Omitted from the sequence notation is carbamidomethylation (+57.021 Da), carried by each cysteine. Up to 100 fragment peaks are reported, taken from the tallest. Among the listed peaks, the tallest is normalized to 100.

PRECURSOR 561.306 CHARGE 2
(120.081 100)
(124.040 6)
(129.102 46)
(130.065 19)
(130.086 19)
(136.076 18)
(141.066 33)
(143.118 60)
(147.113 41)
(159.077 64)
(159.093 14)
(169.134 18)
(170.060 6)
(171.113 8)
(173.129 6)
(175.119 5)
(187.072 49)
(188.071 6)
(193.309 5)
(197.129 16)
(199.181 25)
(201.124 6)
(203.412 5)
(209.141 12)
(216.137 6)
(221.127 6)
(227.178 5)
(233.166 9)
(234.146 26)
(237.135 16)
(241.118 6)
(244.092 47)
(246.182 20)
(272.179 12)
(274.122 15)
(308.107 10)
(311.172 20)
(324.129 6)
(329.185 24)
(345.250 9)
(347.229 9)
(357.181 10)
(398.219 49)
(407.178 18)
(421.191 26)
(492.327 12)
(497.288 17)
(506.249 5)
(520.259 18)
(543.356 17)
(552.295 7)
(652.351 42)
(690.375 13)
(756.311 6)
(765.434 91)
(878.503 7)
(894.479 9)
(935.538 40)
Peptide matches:
1) GEGILCFVVK (prob. 0.99)
Formula: C51H84N12O14S
Share of listed intensity explained: 63%
Backbone bonds with an ion: 7 of 9
Precursor neutral mass: 1120.597 Da
Order not fixed by the main ion series: G1-E2, C6-F7
Identified fragments:
Imm-F: 120.08
y1-H2O: 129.10
y1-NH3: 130.09
internal GI-CO: 143.12
y1: 147.11
a2: 159.08
internal GI: 171.11
b2: 187.07
b3: 244.09
y2: 246.18
internal LC: 274.12
internal CF: 308.11
a4: 329.19
y3: 345.25
b4: 357.18
internal CFV: 407.18
internal LCF: 421.19
internal LCFV: 520.26
precursor-H2O^2: 552.30
y5: 652.35
y6: 765.43
y8: 935.54

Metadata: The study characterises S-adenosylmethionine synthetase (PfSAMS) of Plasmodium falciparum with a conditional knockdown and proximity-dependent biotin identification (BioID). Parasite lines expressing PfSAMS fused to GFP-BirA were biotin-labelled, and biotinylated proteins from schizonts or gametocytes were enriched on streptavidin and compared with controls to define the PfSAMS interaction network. Sample conditions: organism: Plasmodium falciparum; strain: NF54; extract: streptavidin pull-down of biotinylated proteins; method: nanoLC-MS/MS Orbitrap Exploris 480 DDA positive mode. enzyme=trypsin. Fragmentation mode: HCD.